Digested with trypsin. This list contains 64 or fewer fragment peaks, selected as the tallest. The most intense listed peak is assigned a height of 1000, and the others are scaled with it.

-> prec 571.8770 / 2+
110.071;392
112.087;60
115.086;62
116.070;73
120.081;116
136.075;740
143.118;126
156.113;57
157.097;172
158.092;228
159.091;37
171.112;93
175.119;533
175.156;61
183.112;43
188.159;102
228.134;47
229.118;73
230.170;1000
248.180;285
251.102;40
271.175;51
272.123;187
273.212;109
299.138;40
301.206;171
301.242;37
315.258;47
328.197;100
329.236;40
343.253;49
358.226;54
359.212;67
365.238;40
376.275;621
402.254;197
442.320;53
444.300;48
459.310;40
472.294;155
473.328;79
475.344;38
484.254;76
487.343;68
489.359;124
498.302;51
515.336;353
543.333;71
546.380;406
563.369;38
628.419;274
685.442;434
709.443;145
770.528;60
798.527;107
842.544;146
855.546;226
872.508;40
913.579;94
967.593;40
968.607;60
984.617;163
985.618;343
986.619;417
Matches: {"(tmt)-ATLLGLGLR": "confident"}
Formula: C49[13C]4H96N13[15N]O13
Calculated mass: 1141.7386 Da
Error: +0.8 ppm
Bonds covered: 8 of 8
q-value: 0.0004
Observed mass: 1141.739 Da
Order taken from the database: none
Peak identities: 175.119 (y1) | 842.544 (y8) | 301.206 (b1) | 402.254 (b2) | 515.336 (b3) | 628.419 (b4) | 685.442 (b5) | 798.527 (b6) | 855.546 (b7) | 158.092 (y1-NH3) | 271.175 (y2-NH3) | 328.197 (y3-NH3) | 498.302 (y5-NH3) | 273.212 (a1) | 487.343 (a3) | 770.528 (a6) | 228.134 (internal GLG) | 112.087 (imm. R-NH3) | 230.170 (cleaved tag)